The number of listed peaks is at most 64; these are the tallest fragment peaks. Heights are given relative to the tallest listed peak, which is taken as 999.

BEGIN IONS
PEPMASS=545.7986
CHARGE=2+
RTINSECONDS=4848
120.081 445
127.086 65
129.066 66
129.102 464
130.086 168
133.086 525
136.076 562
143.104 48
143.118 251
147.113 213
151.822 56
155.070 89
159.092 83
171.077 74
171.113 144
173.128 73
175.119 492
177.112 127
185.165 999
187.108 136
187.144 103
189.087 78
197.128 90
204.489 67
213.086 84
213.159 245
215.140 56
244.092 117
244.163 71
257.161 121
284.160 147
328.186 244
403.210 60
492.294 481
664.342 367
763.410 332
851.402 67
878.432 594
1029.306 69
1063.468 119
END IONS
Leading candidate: LVDVGDAFVR
Confidence: very strong, 99%
Modified residues: none; Elemental formula: C49H79N13O15; Precursor mass error: +0.7 ppm; Explained intensity: 52%; Backbone bonds with an ion: 5 of 9; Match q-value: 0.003; Taxon: Aspergillus fumigatus; Measured neutral mass: 1089.583 Da
Marked peaks: 185.165: a2 | 878.432: y8 | 175.119: y1 | 492.294: y4 | 120.081: imm(F) | 664.342: y6 | 763.410: y7 | 213.159: b2 | 328.186: b3 | 257.161: y2-NH3 | 244.092: int GDA

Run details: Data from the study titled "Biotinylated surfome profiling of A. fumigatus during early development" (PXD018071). Material from Aspergillus fumigatus CEA10 was analysed. Sample conditions: strain: CEA10; extract: SDS buffer extract. Proteolysis: trypsin. The instrument was Q Exactive HF.